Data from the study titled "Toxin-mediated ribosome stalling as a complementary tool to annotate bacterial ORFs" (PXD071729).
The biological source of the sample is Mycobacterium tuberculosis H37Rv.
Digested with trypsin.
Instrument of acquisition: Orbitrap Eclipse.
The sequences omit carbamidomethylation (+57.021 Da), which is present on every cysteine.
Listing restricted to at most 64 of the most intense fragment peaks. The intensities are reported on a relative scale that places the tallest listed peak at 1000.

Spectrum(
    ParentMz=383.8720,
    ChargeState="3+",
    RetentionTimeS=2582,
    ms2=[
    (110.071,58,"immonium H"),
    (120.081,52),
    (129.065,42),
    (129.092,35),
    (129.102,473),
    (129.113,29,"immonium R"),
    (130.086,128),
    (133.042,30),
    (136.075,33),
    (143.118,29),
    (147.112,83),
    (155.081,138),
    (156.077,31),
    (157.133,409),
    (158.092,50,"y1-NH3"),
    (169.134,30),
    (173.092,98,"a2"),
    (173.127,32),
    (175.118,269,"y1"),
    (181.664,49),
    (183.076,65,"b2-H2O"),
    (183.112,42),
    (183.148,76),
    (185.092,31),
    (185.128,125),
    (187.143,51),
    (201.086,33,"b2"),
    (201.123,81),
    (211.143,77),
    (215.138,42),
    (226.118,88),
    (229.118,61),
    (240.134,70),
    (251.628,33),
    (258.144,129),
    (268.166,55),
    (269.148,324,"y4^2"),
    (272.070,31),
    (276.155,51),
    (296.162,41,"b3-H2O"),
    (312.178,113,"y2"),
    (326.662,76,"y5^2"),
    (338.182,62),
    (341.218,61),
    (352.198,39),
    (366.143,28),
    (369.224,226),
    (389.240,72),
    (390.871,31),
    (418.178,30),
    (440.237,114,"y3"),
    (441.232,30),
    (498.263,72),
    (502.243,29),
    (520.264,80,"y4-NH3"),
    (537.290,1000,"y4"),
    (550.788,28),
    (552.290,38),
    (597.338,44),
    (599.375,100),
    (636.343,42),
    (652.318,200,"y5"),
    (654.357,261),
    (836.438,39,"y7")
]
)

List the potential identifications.
1. EAIAIDPQHR | confident

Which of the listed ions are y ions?
y1, y2, y3, y4, y5 and y7.